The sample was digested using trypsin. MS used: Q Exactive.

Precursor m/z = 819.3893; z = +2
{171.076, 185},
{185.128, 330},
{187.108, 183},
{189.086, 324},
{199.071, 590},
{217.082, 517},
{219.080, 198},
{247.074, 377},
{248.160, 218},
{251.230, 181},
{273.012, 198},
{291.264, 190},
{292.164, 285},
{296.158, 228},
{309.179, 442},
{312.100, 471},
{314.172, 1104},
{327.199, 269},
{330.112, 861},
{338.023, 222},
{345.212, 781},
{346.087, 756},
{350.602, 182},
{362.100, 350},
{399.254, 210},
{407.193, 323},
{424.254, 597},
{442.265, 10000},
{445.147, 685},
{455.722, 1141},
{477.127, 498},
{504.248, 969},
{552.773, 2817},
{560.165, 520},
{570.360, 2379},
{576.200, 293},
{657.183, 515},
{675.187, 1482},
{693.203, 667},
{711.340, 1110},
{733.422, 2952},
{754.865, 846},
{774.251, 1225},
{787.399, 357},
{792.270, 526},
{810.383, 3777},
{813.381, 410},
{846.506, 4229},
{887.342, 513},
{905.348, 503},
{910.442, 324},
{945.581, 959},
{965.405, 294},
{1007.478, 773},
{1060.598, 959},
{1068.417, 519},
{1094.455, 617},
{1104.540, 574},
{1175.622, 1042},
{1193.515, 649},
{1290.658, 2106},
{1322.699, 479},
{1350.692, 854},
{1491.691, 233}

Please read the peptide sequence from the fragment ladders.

From precursor m/z 819.3893 and charge 2+, the neutral mass comes to 1636.764 Da.

Reading the y ions from the C-terminus, with water plus a proton (19.018) as the start:
y2 248.160: +229.142 = a gap consistent with K + T
y3 345.212: +97.052 = P
y4 442.265: +97.053 = P
y5 570.360: +128.095 = K
y6 733.422: +163.062 = Y
y7 846.506: +113.084 = L/I
y8 945.581: +99.075 = V
y9 1060.598: +115.017 = D
y10 1175.622: +115.024 = D
y11 1290.658: +115.036 = D
Taking the last y ion from MH+ leaves 347.11 = a gap, left open

Reading the b ions from the N-terminus, with a proton (1.007) as the start:
b2 217.082: +216.075 = a gap consistent with C + L/I, or D + T, or E + S
b? 693.203: +476.121 = a gap, left open
b? 792.270: +99.067 = V
b? 905.348: +113.078 = L/I
b? 1068.417: +163.069 = Y

Given the precursor mass, the b ion at 217.082 and the y ion at 1290.658 break bonds that are 131.04 apart: M

From these steps alone: {216.075}MDDDVLYKPP{229.142}. Mass does not tell L from I, so L stands for either.

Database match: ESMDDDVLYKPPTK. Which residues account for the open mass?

ES weighs 216.075, for the gap of 216.075.
TK weighs 229.143, for the gap of 229.142.
Whole peptide: calculated 1636.765 Da, measured 1636.764.

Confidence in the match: 0.99
Fragment ions:
189.086 a2
199.071 b2-18
217.082 b2
219.080 internal SM
247.074 internal MD
248.160 y2
292.164 internal YK
296.158 internal PPT
327.199 y3-18
330.112 b3-18
345.212 y3
346.087 internal DDD
362.100 internal MDD
424.254 y4-18
442.265 y4
477.127 internal MDDD
560.165 b5-18
570.360 y5
675.187 b6-18
693.203 b6
733.422 y6
754.865 y13^2
774.251 b7-18
792.270 b7
810.383 p-18^2
846.506 y7
887.342 b8-18
905.348 b8
945.581 y8
1060.598 y9
1068.417 b9
1175.622 y10
1290.658 y11